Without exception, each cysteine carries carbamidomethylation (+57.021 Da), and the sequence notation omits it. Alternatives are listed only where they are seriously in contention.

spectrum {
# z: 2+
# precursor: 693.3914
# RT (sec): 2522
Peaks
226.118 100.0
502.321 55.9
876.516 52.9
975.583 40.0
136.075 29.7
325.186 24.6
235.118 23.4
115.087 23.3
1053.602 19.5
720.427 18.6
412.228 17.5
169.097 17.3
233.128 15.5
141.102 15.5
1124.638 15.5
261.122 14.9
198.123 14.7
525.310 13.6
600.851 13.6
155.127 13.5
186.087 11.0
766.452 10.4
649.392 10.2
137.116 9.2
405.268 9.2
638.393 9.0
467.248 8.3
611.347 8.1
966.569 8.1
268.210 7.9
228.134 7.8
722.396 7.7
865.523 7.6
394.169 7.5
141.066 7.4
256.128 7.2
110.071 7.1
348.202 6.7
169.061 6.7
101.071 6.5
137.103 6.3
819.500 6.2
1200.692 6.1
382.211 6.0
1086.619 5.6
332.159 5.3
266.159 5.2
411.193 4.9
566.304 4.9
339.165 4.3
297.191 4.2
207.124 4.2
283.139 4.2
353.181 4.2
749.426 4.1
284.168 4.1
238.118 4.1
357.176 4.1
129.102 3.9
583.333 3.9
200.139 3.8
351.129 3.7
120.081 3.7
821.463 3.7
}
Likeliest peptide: ANPQVGVAFPHIK[+8.0142]
Confidence: 99%
Modifications: a heavy SILAC label on K13 | Share of listed intensity explained: 42% | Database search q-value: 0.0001 | From protein: X-ray repair cross-complementing protein 5 (XRCC5, P13010) | Organism: Homo sapiens
Peak identities: 502.321 -> y4, 876.516 -> y8, 975.583 -> y9, 325.186 -> int PQV, 720.427 -> y6, 600.851 -> y11++, 155.127 -> y1, 186.087 -> b2, 649.392 -> y5, 137.116 -> y1-H2O, 405.268 -> y3, 268.210 -> y2, 228.134 -> int GVA, 394.169 -> b4-NH3, 110.071 -> immonium H, 348.202 -> int PHI, 169.061 -> b2-NH3, 101.071 -> immonium Q, 819.500 -> y7, 1200.692 -> y11, 1086.619 -> y10-NH3, 411.193 -> b4, 283.139 -> b3, 120.081 -> immonium F

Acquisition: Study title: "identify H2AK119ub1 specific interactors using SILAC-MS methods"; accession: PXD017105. The sample was sourced from Homo sapiens. Recorded for this sample: strain: HEK293T; material: nuclear extract pull-down; extract: mononucleosome pull-down, in-gel digest; bait: H2AK119ub1 mononucleosome and unmodified H2A mononucleosome mixed. Digestion: trypsin. The measurements used Q Exactive as the mass spectrometer and HCD for fragmentation.